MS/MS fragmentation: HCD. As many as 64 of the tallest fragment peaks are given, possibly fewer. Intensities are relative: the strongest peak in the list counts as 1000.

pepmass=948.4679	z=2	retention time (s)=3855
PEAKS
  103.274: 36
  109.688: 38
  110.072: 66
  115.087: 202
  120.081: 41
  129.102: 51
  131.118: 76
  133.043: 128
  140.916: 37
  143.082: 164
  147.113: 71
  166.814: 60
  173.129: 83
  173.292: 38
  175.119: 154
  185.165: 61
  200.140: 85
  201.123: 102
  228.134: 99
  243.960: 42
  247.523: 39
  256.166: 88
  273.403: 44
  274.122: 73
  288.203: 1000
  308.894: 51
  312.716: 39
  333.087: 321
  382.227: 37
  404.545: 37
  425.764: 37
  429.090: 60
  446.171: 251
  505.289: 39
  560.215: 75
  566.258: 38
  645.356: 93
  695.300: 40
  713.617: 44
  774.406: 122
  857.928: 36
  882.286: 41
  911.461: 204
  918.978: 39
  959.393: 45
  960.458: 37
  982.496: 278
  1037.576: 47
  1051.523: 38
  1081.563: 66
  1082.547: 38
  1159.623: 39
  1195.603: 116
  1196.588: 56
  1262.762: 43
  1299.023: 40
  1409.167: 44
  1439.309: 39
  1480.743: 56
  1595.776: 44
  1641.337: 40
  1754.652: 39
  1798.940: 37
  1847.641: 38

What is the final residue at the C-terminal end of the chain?
Arginine [R].

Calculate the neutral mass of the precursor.
Multiplying (m/z − 1.00728) by 2 gives a neutral mass of 1894.921 Da.

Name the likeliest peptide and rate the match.
#1 (carb)-VLC(cam)GDLNVAHEEIDLR, 99%

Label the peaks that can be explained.
175.119  y1
288.203  y2
645.356  y5
774.406  y6
911.461  y7
982.496  y8
1081.563  y9
1195.603  y10
1480.743  y13
143.082  b1
256.166  b2
115.087  a1
200.140  internal-LN-CO
228.134  internal-LN
274.122  internal-LC(cam)
333.087  internal-C(cam)GD
446.171  internal-LC(cam)GD
110.072  immonium H
133.043  immonium C(cam)

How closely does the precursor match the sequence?
Calculated m/z: 948.4676; error: +0.3 ppm.

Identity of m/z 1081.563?
The annotation at m/z 1081.563 is y9, which stands for the last 9 residues (VAHEEIDLR), charge 1+.